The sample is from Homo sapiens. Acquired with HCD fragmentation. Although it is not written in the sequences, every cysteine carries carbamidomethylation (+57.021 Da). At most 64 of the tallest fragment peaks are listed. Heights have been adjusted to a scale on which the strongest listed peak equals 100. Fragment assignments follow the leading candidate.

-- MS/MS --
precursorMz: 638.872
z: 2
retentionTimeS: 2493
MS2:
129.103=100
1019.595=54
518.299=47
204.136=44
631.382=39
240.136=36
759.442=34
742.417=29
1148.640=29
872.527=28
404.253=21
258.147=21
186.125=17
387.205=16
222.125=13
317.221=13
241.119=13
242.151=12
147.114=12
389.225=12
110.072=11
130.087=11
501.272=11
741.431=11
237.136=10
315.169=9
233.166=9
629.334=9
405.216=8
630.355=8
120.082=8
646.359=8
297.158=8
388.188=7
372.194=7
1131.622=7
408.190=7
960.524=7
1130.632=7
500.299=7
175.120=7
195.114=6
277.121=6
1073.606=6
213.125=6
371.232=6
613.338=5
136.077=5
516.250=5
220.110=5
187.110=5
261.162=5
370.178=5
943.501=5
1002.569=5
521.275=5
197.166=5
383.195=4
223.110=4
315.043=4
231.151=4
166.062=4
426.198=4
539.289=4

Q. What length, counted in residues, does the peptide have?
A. Length: 11 residues.

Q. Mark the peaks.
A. 147.114 [y1+ +K], 204.136 [y2+ +G], 317.221 [y3+ +L], 404.253 [y4+ +S], 631.382 [y6+ +IN], 872.527 [y8+ +LQ], 1019.595 [y9+ +F], 1148.640 [y10+ +E], 258.147 [b2+ +KE], 405.216 [b3+ +F], 518.299 [b4+ +L], 646.359 [b5+ +Q], 759.442 [b6+ +I], 960.524 [b8+ +NS], 1073.606 [b9+ +L], 1130.632 [b10+ +G], 129.103 [y1-H2O+], 130.087 [y1-NH3+], 186.125 [y2-H2O+], 187.110 [y2-NH3+], 1002.569 [y9-NH3+], 1131.622 [y10-NH3+], 240.136 [b2-H2O+], 241.119 [b2-NH3+], 387.205 [b3-H2O+], 388.188 [b3-NH3+], 501.272 [b4-NH3+], 629.334 [b5-NH3+], 315.169 [b5-NH3++], 741.431 [b6-H2O+], 742.417 [b6-NH3+], 943.501 [b8-NH3+], 630.355 [prec-NH3++], 233.166 [int(FL-CO)], 242.151 [int(LQ)], 261.162 [int(FL)], 277.121 [int(EF)], 120.082 [immonium F]

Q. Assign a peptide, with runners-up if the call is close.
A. KEFLQINSLGK
Estimated confidence: 0.99

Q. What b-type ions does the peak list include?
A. b2, b3, b4, b5, b6, b8, b9 and b10.

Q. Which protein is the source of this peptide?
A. Glutathione S-transferase theta-2B (GSTT2B, P0CG30), residues 43 to 53 (not unique: other genes encoding it, 1).

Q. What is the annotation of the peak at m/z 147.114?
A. m/z 147.114: y1+, the last residue (K), charge 1+.

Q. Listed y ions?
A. y1, y2, y3, y4, y6, y8, y9 and y10.